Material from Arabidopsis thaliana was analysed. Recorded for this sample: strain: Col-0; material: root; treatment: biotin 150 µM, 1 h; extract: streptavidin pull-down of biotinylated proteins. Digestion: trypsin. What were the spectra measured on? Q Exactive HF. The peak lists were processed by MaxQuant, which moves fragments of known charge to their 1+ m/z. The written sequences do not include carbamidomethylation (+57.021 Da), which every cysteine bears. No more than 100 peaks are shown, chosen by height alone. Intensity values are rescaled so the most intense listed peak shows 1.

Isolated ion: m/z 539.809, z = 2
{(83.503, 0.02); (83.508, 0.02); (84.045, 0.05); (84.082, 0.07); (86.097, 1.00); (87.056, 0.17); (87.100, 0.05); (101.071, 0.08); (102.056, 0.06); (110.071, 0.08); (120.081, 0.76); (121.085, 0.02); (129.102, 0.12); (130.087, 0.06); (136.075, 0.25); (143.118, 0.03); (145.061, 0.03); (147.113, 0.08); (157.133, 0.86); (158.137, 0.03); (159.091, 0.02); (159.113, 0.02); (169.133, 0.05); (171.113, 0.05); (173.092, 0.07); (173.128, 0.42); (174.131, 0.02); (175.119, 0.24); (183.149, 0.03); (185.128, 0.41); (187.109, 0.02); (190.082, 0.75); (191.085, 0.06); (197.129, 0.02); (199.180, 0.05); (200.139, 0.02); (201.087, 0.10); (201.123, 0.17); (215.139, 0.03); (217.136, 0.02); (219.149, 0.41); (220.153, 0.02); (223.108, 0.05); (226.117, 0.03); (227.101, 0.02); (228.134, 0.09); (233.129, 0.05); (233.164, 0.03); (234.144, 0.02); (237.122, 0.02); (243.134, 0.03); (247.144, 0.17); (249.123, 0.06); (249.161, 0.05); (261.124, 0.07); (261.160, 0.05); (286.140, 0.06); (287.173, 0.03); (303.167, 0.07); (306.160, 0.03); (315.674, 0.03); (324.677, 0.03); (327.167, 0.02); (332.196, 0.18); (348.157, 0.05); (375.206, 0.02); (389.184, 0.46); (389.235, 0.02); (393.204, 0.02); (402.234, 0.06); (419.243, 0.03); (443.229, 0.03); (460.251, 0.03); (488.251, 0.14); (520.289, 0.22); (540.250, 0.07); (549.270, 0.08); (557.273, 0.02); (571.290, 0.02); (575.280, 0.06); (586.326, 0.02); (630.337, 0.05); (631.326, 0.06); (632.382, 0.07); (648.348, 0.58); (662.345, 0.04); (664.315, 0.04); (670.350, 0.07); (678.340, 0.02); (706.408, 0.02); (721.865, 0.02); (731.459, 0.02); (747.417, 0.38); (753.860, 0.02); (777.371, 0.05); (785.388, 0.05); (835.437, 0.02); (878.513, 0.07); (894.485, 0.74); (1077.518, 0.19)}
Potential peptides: {"AIFVQTLMR": 0.99}
Chemical formula: C49H83N13O12S
Labelled peaks:
- 84.045: immonium Q-NH3
- 86.097: immonium L/I
- 87.100: immonium L/I iso1
- 101.071: immonium Q
- 120.081: immonium F
- 121.085: immonium F iso1
- 157.133: a2
- 158.137: a2 iso1
- 175.119: y1
- 185.128: b2
- 197.129: int TL-H2O
- 200.139: int VQ-CO
- 215.139: int TL
- 219.149: int FV-CO
- 220.153: int FV-CO iso1
- 228.134: int VQ
- 233.164: int IF-CO
- 247.144: int FV
- 261.160: int IF
- 306.160: y2
- 315.674: y5-H2O^2
- 324.677: y5^2
- 332.196: b3
- 419.243: y3
- 520.289: y4
- 630.337: y5-H2O
- 631.326: y5-NH3
- 648.348: y5
- 747.417: y6
- 894.485: y7